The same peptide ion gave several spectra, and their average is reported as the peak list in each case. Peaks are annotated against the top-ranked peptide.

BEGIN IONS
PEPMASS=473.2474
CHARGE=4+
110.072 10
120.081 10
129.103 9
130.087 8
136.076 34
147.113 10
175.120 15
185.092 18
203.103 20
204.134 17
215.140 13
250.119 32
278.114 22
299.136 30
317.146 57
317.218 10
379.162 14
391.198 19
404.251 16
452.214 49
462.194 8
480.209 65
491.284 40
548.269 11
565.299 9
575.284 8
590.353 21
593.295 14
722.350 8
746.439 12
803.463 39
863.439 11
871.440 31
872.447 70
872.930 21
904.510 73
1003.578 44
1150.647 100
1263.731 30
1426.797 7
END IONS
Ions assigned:
147.113 y1
204.134 y2
317.218 y3
404.251 y4
491.284 y5
590.353 y6
746.439 y8
803.463 y9
904.510 y10
1003.578 y11
1150.647 y12
1263.731 y13
1426.797 y14
129.103 y1-H2O
130.087 y1-NH3
185.092 b2-CH4SO
203.103 int. TT
250.119 int. NY-CO
278.114 int. NY
299.136 int. TTN-H2O
317.146 int. TTN
379.162 int. TNY
391.198 int. NYI
480.209 int. TTNY
120.081 Imm-F
136.076 Imm-Y
Suggested sequence: M(ox)TTNYIFVTGGVVSSLGK
Estimated probability: 99%
Other candidates: none
Bonds covered: 13 of 17
Species: Escherichia coli
Stretches of unproven order: M1-N4, G11-V12

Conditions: The sample is from Escherichia coli. Fragmentation was carried out by HCD.